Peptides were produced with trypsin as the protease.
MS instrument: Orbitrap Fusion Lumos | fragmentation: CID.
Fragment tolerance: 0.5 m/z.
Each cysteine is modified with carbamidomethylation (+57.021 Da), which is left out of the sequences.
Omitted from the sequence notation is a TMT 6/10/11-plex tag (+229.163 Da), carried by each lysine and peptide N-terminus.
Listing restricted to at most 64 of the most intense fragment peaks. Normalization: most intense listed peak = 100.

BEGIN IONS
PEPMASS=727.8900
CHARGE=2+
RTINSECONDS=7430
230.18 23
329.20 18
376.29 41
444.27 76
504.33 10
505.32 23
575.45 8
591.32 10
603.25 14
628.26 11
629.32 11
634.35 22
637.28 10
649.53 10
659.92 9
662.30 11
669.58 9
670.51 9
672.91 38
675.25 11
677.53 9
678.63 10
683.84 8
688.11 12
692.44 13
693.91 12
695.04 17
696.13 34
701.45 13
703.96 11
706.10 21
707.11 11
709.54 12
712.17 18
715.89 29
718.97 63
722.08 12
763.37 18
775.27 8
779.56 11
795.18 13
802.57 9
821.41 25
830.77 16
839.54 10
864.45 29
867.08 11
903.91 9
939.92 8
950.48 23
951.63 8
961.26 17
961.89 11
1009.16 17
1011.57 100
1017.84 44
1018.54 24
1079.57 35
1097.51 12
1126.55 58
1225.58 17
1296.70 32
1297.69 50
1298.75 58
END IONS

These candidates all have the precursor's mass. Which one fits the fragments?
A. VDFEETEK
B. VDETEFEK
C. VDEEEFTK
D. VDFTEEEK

D
Match counts for b and y ions: 10 for A, 8 for B, 6 for C and 14 for D.

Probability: 0.99
Fragment annotation: b1 (329.20); y1 (376.29); b2 (444.27); y2 (505.32); b3 (591.32); y3 (634.35); b4 (692.44); p-H2O++ (718.97); y4 (763.37); b5 (821.41); y5 (864.45); b6 (950.48); b6 isotope (951.63); y6 (1011.57); b7 (1079.57); y7 (1126.55)